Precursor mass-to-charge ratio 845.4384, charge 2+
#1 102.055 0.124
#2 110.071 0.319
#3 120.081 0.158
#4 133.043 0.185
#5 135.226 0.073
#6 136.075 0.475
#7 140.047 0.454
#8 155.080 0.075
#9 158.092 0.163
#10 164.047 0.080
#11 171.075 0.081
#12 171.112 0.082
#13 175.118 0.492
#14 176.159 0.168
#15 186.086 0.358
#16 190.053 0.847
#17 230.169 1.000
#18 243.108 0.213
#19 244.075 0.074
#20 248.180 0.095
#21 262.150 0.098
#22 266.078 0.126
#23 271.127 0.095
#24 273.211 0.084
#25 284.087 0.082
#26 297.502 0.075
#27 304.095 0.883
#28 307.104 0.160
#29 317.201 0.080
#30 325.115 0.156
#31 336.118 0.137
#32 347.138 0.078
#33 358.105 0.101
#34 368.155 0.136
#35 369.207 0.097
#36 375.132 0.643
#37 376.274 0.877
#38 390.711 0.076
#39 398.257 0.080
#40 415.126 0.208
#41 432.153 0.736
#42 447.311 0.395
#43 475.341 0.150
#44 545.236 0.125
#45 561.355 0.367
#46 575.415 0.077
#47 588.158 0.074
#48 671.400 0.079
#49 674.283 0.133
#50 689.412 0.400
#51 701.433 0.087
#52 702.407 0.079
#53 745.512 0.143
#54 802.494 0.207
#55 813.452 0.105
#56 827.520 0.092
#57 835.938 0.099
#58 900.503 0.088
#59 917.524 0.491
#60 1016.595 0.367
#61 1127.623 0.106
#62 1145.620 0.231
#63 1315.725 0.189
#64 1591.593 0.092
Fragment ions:
376.27  y1
447.31  y2
561.36  y3
689.41  y4
802.49  y5
917.52  y6
1016.60  y7
1315.73  y10
190.05  b1
304.10  b2
375.13  b3
432.15  b4
545.24  b5
674.28  b6
671.40  y4-H2O
900.50  y6-NH3
1127.62  y8-H2O
358.11  b3-NH3
368.16  b4-CH4SO
415.13  b4-NH3
347.14  a3
158.09  int. NA-CO
171.11  int. GL
186.09  int. NA
243.11  int. QN
102.06  imm E
230.17  tag ion
Interpretation: [Acetyl]-M[Oxidation]NAGLEVDIQNAK[TMT6plex]
Estimated probability: 0.99
Not ruled out: none
Elemental formula: C68[13C]4H121N18[15N]O25S
Organism: Nematostella vectensis
Order not fixed by the main ion series: none

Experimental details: The sample was sourced from Nematostella vectensis. Experimental condition: material: decellularized mesoglea (extracellular matrix). Digestion: trypsin. The measurements were made on Q Exactive.